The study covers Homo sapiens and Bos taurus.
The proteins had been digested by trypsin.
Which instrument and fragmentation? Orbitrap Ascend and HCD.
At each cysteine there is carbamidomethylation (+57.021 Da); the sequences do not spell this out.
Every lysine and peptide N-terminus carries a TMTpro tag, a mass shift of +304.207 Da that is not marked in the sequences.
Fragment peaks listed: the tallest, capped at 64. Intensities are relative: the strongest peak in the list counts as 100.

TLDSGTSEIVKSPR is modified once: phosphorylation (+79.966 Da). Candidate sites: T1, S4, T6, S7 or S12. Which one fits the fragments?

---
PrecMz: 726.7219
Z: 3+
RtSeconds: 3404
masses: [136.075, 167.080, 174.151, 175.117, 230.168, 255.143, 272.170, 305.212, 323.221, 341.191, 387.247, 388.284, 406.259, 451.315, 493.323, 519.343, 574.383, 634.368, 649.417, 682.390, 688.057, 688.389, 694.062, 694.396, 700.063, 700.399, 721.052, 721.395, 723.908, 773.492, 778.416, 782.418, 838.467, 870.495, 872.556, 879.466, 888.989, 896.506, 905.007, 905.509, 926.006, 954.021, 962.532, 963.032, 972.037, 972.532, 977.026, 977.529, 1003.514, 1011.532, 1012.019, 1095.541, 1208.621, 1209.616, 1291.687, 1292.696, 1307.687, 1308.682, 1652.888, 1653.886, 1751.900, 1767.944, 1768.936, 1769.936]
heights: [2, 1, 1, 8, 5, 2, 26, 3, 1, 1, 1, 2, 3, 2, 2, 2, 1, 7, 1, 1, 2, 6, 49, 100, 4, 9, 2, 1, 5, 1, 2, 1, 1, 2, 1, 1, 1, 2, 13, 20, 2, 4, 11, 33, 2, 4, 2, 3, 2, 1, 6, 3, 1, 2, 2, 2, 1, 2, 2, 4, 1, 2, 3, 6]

S12 is the site: TLDSGTSEIVKS[+79.9663]PR. b11^2 at 870.495, b8 at 1095.541 and b10 at 1307.687 can be explained by S12 but not by S7. ion(s): b11^2 at 870.495, b8 at 1095.541 and b10 at 1307.687 | fits: S12 | does not fit: T6. A fit to b5 at 778.416, b11^2 at 870.495 and b8 at 1095.541 is obtained with S12 and not with S4.

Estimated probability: 99%
Peaks accounted for: {"y1": 175.117, "y2-17": 255.143, "y2": 272.170, "tag ion": 305.212, "y3-98": 341.191, "y4-98^2": 387.247, "b1": 406.259, "y6-98^2": 493.323, "b2": 519.343, "b3": 634.368, "p-98^3": 694.062, "p-98^3 iso1": 694.396, "p-17^3": 721.052, "b4": 721.395, "y11-98^2": 723.908, "y4-98": 773.492, "b5": 778.416, "b11^2": 870.495, "y5-98": 872.556, "b6": 879.466, "b12-98^2": 905.007, "b12-98^2 iso1": 905.509, "b8": 1095.541, "b9": 1208.621, "b9 iso1": 1209.616, "b10": 1307.687, "b10 iso1": 1308.682}